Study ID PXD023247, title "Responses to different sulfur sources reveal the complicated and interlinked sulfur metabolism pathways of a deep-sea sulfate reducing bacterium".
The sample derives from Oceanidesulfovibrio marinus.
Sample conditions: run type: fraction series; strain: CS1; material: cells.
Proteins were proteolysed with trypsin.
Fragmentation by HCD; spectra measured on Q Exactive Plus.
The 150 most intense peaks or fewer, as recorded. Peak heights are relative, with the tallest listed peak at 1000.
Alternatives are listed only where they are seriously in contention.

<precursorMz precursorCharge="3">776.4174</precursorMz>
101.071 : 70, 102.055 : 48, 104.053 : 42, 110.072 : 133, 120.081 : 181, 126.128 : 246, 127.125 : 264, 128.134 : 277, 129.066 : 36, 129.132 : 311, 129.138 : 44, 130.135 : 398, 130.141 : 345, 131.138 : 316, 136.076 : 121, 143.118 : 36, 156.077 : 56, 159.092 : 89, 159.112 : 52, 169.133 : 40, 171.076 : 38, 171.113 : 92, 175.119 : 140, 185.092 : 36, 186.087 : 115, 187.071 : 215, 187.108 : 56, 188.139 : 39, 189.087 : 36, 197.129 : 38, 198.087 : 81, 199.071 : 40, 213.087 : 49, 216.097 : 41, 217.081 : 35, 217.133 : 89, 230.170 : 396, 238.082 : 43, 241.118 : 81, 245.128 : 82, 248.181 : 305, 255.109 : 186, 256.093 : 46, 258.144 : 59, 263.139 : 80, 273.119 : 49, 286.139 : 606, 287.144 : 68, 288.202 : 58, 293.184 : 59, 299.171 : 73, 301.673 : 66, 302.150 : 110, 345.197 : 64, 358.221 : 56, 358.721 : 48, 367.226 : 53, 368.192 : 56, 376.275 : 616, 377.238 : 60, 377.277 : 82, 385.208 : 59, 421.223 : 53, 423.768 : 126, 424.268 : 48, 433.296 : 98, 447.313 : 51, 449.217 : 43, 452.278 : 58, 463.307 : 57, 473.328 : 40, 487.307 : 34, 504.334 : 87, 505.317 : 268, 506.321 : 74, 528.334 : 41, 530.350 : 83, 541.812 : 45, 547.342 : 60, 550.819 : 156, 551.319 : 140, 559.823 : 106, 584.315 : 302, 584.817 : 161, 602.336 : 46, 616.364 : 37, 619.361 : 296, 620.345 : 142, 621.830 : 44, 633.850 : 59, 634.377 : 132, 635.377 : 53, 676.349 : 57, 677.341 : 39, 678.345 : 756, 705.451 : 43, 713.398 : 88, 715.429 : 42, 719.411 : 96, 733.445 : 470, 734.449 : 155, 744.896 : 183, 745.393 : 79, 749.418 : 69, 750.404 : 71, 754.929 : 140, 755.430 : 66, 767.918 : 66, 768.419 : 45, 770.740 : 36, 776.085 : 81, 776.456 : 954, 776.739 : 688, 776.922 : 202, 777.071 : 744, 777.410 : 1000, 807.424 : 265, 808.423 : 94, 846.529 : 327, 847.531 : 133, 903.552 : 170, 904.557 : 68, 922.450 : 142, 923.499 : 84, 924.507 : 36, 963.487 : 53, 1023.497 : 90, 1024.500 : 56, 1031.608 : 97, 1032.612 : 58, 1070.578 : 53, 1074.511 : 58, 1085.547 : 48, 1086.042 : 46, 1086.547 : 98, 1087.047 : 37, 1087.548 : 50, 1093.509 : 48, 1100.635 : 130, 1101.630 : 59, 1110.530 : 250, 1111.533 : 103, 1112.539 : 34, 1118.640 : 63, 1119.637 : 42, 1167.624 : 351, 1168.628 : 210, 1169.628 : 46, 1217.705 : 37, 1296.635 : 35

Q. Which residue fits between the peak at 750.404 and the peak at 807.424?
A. Gap: 57.020 | Match: glycine (G) | Residue mass: 57.021

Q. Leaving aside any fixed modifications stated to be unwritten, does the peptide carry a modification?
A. Yes, it bears a TMT 6/10/11-plex tag on the N-terminus and a TMT 6/10/11-plex tag on K18.

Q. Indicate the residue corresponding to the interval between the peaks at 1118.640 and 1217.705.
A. The gap equals 99.065 and corresponds to valine (V), which has a residue mass of 99.068.

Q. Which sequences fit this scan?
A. [TMT6plex]-LGFSVLGQSVSTDGMNEK[TMT6plex] (99%)

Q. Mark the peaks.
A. 376.28 y(1), 505.32 y(2), 619.36 y(3), 750.40 y(4), 807.42 y(5), 922.45 y(6), 1023.50 y(7), 1110.53 y(8), 1296.64 y(10), 547.34 b(3), 634.38 b(4), 733.45 b(5), 846.53 b(6), 903.55 b(7), 1031.61 b(8), 1118.64 b(9), 1217.71 b(10), 487.31 y(2)-H2O, 602.34 y(3)-NH3, 301.67 y(3)-NH3^2, 1093.51 y(8)-NH3, 616.36 b(4)-H2O, 715.43 b(5)-H2O, 1100.64 b(9)-H2O, 705.45 a(5), 255.11 int. GQS-H2O, 273.12 int. GQS, 299.17 int. LGQ, 101.07 immonium Q, 102.06 immonium E, 104.05 immonium M, 120.08 immonium F, 230.17 intact tag, 126.13 tag reporter, 127.13 tag reporter, 128.13 tag reporter, 129.13 tag reporter, 129.14 tag reporter, 130.14 tag reporter, 130.14 tag reporter, 131.14 tag reporter, 377.28 y(1)+i, 506.32 y(2)+i, 635.38 b(4)+i, 734.45 b(5)+i, 808.42 y(5)+i, 847.53 b(6)+i, 904.56 b(7)+i, 1024.50 y(7)+i, 1032.61 b(8)+i, 1101.63 b(9)-H2O+i, 1111.53 y(8)+i, 1112.54 y(8)+2i, 1119.64 b(9)+i

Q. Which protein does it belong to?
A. Choloylglycine hydrolase/NAAA C-terminal domain-containing protein (DQK91_19730, A0A6P1ZCF4), residues 100 to 117; number of other genes with the same peptide: 1.

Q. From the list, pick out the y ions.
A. y1, y2, y3, y4, y5, y6, y7, y8 and y10.

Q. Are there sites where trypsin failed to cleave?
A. No, none.

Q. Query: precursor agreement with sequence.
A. Error in ppm: +2.5 (calculated m/z 776.4154).